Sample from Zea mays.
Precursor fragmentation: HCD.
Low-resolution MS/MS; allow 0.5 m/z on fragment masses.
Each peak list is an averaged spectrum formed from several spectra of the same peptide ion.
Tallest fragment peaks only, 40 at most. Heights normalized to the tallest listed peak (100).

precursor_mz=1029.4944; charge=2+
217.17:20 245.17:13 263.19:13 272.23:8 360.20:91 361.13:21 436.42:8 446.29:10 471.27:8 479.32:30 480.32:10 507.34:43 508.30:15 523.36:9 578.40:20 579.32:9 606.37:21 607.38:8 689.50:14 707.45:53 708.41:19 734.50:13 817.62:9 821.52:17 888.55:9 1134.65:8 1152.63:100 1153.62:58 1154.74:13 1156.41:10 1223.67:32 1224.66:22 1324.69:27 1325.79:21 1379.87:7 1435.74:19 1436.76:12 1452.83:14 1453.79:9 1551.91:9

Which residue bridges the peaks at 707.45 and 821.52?
The spacing comes out at 114.07. That corresponds to asparagine (N), residue mass 114.04.

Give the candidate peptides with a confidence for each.
PFDFVQTAPSFNPSSTTSK [almost certain, 99%]

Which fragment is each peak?
ion	m/z
a2 or y2-NH3	217.17
b2	245.17
b3	360.20
b3 M+1	361.13
y4	436.42
a4	479.32
b4	507.34
b4 M+1	508.30
y5	523.36
a5	578.40
b5	606.37
b5 M+1	607.38
y7-H2O	689.50
y7	707.45
y7 M+1	708.41
b6	734.50
y8	821.52
b8-H2O	888.55
y11-H2O	1134.65
y11	1152.63
y11 M+1	1153.62
y12	1223.67
y12 M+1	1224.66
y13	1324.69
y13 M+1	1325.79
y14-NH3	1435.74
y14-NH3 M+1	1436.76
y14	1452.83
y14 M+1	1453.79
y15	1551.91